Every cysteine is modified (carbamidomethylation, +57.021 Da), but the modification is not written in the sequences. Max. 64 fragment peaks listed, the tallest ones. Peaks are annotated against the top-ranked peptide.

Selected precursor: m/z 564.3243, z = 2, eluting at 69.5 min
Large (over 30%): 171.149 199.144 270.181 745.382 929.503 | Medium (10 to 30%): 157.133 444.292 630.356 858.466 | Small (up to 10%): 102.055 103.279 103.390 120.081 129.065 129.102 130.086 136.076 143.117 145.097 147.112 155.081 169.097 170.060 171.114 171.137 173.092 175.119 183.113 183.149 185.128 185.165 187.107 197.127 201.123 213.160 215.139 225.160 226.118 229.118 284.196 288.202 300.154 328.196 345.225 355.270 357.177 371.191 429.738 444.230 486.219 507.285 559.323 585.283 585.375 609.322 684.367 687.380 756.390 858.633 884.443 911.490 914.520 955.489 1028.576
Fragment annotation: VA-CO internal at 143.117, AI-CO internal at 157.133, VA internal at 171.114, a2 at 171.149, y1 at 175.119, AI internal at 185.128, b2 at 199.144, ID-CO internal at 201.123, ID internal at 229.118, b3 at 270.181, VAI internal at 284.196, y2 at 288.202, AID internal at 300.154, y3-NH3 at 328.196, y3 at 345.225, AIDA internal at 371.191, y8 2+ at 429.738, y4 at 444.292, y5 at 559.323, y6 at 630.356, y7 at 745.382, y8 at 858.466, y9-H2O at 911.490, y9 at 929.503, y10 at 1028.576
Proposed peptides: {"VVAIDADVGLR": "secure, 99%"}
Modifications: none
Elemental formula: C49H86N14O16
Monoisotopic mass: 1126.6346 Da
Precursor error: -0.5 ppm
Share of listed intensity explained: 86%
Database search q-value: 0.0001
Source protein: CobQ/CobB/MinD/ParA nucleotide binding domain-containing protein (AXG93_4363s1030, A0A176W2N6)
Organism: Marchantia polymorpha
Measured neutral mass: 1126.634 Da
Order not fixed by the main ion series: none

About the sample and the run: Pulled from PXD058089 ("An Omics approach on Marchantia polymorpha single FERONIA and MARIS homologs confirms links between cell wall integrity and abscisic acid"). Species sampled: Marchantia polymorpha. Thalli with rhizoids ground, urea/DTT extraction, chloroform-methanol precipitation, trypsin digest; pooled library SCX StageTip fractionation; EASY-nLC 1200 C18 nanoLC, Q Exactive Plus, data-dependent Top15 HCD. Sample conditions: run type: fraction series; material: thallus with rhizoids; pooled conditions: Tak-1, Tak-2, Mpfer-1, Mpmri-1; extract: strong cation exchange fractionation; fraction: SCX fraction 5. The digest was prepared with trypsin. Acquisition: HCD on Q Exactive Plus.